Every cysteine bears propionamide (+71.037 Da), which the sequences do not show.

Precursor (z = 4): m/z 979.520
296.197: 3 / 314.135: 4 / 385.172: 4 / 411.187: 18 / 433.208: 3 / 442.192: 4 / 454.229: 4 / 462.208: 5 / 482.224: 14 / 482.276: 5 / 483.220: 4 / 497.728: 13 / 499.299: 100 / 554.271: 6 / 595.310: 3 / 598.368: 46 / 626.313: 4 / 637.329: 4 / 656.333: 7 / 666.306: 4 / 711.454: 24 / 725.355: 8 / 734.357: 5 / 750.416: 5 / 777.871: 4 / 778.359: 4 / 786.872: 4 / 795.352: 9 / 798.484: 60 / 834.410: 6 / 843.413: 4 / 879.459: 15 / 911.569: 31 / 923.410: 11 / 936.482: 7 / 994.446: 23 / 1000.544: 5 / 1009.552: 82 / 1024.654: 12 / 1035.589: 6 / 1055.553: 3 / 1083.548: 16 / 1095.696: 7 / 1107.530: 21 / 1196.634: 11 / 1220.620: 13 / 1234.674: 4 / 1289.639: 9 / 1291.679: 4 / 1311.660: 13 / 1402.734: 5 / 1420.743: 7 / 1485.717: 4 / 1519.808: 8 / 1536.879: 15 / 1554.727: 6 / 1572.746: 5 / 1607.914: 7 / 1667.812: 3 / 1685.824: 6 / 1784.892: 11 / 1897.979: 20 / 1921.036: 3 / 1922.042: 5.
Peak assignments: 499.299 y4 | 598.368 y5 +V | 711.454 y6 +L | 798.484 y7 +S | 911.569 y8 +L | 1024.654 y9 +L | 1095.696 y10 +A | 1536.879 y14 | 1607.914 y15 +A | 1921.036 y18 +PTD | 1009.552 y19²⁺ +P | 637.329 b6 | 750.416 b7 +L | 879.459 b8 +E | 936.482 b9 +G | 1083.548 b10 +F | 1196.634 b11 +L | 1311.660 b12 +D | 656.333 b12²⁺ | 1485.717 b13 +C | 1572.746 b14 +S | 786.872 b14²⁺ | 1685.824 b15 +L | 843.413 b15²⁺ | 1784.892 b16 +V | 1897.979 b17 +L | 482.276 y4-NH3 | 1000.544 y19-H2O²⁺ | 734.357 b13-H2O²⁺ | 1554.727 b14-H2O | 777.871 b14-H2O²⁺ | 1667.812 b15-H2O | 834.410 b15-H2O²⁺ | 1055.553 a10 | 296.197 int(VPV) | 314.135 int(PTD) | 385.172 int(PTDA) | 411.187 int(PPTD) | 433.208 int(GFLD) | 442.192 int(PSEQ) | 482.224 int(PPTDA) | 626.313 int(PSEQAL) | 1922.042 y18+i
Likeliest peptide: GELLHSLEGFLDCSLVLPPTDAPSEQALLSLVPVQR
Confidence in the match: high
Modified residues: only the fixed ones | Matched intensity: 78% | Cleavages seen: 22 of 35 | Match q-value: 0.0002 | Organism: Homo sapiens | Order taken from the database: G1-S6, P19-D21, P23-Q26, P33-R36

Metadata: Organism: Homo sapiens. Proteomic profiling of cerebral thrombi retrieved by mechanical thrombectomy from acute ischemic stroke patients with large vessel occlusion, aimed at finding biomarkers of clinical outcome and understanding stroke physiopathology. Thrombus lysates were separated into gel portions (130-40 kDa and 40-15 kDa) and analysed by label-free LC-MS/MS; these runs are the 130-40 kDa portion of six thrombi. Recorded for this sample: material: cerebral thrombus; clinical group: acute ischemic stroke with large vessel occlusion; treatment: mechanical thrombectomy; extract: gel portion 130-40 kDa, in-gel tryptic digest. Proteins were proteolysed with trypsin. Fragmentation by HCD; spectra measured on Q Exactive.